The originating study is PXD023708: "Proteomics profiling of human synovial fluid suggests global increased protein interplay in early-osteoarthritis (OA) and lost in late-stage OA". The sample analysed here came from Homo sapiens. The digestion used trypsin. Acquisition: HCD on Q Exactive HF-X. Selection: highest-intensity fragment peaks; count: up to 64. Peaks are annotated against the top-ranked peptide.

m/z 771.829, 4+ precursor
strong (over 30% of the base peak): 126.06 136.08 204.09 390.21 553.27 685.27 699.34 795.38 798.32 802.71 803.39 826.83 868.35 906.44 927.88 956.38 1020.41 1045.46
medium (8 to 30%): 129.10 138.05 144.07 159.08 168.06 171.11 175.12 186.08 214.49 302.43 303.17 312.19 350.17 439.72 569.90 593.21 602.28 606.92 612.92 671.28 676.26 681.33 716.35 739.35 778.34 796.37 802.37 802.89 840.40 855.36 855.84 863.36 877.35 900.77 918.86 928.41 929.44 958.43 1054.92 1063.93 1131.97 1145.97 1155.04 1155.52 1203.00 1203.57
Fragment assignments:
y1 +R: 175.12
y2 +Q: 303.17
y3 +S: 390.21
y4 +Y: 553.27
y5 +Q: 681.33
y6 +N: 795.38
y7 +Y: 958.43
y8 +S: 1045.46
b12++: 685.27
b14++ +PE: 798.32
b15++ +G: 826.83
b16++ +T: 877.35
b17++ +T: 927.88
b18++ +G: 956.38
b19++ +Q: 1020.41
b20++ +S: 1063.93
y6-NH3: 778.34
y9-H2O: 1155.52
b12-H2O++: 676.26
b16-H2O++: 868.35
b17-H2O++: 918.86
b20-H2O++: 1054.92
int(GT): 159.08
imm Y: 136.08
Putative IDs:
1. C[+57.0215]DN[-17.0265]C[+57.0215]RRPGGEPSPEGTTGQSYNQYSQR, probability 65%